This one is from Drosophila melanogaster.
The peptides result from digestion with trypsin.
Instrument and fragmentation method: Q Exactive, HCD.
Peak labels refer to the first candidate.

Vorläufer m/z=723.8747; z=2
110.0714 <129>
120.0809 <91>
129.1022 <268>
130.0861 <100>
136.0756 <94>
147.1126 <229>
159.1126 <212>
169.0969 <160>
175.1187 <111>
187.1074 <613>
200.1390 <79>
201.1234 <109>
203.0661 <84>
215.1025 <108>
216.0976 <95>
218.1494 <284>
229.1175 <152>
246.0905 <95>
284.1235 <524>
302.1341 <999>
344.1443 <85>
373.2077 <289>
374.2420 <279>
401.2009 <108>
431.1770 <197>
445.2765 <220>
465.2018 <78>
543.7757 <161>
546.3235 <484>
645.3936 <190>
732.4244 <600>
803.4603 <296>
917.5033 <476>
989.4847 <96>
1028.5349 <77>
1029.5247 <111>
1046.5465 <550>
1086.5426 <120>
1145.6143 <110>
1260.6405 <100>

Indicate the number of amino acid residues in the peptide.
The peptide is 15 residues long.

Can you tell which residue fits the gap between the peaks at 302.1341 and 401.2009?
The separation is 99.0668, consistent with valine (V) at residue mass 99.0684.

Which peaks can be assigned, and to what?
| m/z | ion |
|---|---|
| 129.1022 | y(1)-H2O |
| 130.0861 | y(1)-NH3 |
| 147.1126 | y(1) |
| 159.1126 | a(2) |
| 169.0969 | b(2)-H2O |
| 187.1074 | b(2) |
| 200.1390 | y(2)-H2O |
| 201.1234 | y(2)-NH3 |
| 203.0661 | SD internal |
| 215.1025 | DV internal |
| 218.1494 | y(2) |
| 229.1175 | VE internal |
| 284.1235 | b(3)-H2O |
| 302.1341 | b(3) |
| 344.1443 | DVE internal |
| 373.2077 | a(4) |
| 374.2420 | y(4) |
| 401.2009 | b(4) |
| 431.1770 | SDVE internal |
| 445.2765 | y(5) |
| 546.3235 | y(6) |
| 645.3936 | y(7) |
| 732.4244 | y(8) |
| 803.4603 | y(9) |
| 917.5033 | y(10) |
| 1028.5349 | y(11)-H2O |
| 1029.5247 | y(11)-NH3 |
| 1046.5465 | y(11) |
| 1145.6143 | y(12) |
| 1260.6405 | y(13) |

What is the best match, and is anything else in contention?
VSDVENASVTAGVAK, 0.99

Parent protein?
Protein DEK (Dek, Q8T0D3), residues 25 to 39.

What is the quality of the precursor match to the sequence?
Against the calculated m/z of 723.8754, the error is -0.9 ppm.

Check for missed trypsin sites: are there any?
No site was missed.

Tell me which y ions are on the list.
y1, y2, y4, y5, y6, y7, y8, y9, y10, y11, y12 and y13.